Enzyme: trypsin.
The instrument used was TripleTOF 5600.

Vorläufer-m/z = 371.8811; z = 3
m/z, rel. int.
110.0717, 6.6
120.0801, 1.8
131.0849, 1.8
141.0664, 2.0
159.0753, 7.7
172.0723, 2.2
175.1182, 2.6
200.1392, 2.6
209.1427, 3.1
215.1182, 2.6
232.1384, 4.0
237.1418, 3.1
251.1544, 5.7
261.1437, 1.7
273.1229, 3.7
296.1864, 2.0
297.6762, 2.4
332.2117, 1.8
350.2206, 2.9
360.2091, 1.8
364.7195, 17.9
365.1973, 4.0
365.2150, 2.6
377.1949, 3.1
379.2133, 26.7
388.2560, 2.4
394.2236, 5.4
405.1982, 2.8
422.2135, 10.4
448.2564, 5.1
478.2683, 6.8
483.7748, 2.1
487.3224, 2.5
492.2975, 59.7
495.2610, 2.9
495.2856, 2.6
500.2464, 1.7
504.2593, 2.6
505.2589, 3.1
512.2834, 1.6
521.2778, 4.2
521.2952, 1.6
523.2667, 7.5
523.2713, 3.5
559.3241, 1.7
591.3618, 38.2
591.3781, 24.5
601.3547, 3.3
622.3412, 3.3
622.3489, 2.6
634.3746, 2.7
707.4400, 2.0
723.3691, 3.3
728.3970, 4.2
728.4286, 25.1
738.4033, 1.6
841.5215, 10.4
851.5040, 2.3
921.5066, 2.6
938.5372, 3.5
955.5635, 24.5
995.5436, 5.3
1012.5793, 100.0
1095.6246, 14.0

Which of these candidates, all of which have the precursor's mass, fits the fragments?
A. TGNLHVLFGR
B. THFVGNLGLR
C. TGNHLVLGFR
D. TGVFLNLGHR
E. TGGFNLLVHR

Pick A, TGNLHVLFGR. For the b and y ions, the match counts are 15 for A, 4 for B, 12 for C, 5 for D and 5 for E.

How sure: very strong
Assignments: 175.1182 [y1 +R] | 232.1384 [y2 +G] | 379.2133 [y3 +F] | 492.2975 [y4 +L] | 591.3618 [y5 +V] | 296.1864 [y5++] | 728.4286 [y6 +H] | 364.7195 [y6++] | 841.5215 [y7 +L] | 955.5635 [y8 +N] | 478.2683 [y8++] | 1012.5793 [y9 +G] | 159.0753 [b2 +TG] | 273.1229 [b3 +N] | 523.2667 [b5 +LH] | 622.3412 [b6 +V] | 215.1182 [y2-NH3] | 938.5372 [y8-NH3] | 995.5436 [y9-NH3] | 141.0664 [b2-H2O] | 505.2589 [b5-H2O] | 921.5066 [b9-H2O] | 131.0849 [a2] | 172.0723 [internal-GN] | 251.1544 [internal-LH] | 350.2206 [internal-LHV] | 365.1973 [internal-NLH] | 110.0717 [Imm-H] | 120.0801 [Imm-F]